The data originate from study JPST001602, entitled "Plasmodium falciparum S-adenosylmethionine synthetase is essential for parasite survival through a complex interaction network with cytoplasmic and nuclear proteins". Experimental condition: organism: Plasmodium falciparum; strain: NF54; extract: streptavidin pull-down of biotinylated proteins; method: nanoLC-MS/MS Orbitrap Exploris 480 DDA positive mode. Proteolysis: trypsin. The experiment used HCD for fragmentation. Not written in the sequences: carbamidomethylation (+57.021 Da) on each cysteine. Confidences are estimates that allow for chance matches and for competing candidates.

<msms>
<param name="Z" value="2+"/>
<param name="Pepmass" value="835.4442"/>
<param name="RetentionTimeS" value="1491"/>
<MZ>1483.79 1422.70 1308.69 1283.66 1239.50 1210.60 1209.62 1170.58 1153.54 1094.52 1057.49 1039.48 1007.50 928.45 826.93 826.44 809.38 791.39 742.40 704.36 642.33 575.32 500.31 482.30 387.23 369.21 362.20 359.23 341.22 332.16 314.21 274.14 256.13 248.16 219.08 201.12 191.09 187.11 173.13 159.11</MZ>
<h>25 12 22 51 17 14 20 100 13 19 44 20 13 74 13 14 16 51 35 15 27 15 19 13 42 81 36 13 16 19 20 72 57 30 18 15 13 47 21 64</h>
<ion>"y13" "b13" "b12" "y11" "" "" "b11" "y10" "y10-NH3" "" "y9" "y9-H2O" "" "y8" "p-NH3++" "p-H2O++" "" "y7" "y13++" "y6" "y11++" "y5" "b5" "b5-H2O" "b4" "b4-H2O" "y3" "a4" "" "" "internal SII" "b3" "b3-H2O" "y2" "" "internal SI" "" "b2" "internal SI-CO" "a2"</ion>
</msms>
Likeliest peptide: SVSIILEHSENVNTK
Probability: 0.99
Other candidates: nothing close
Modifications: none
Molecular formula: C71H120N20O26
Monoisotopic mass: 1668.8683 Da
Cleavages seen: 12 of 14
Neutral mass: 1668.874 Da
Order not shown by the fragments: S1-V2, T14-K15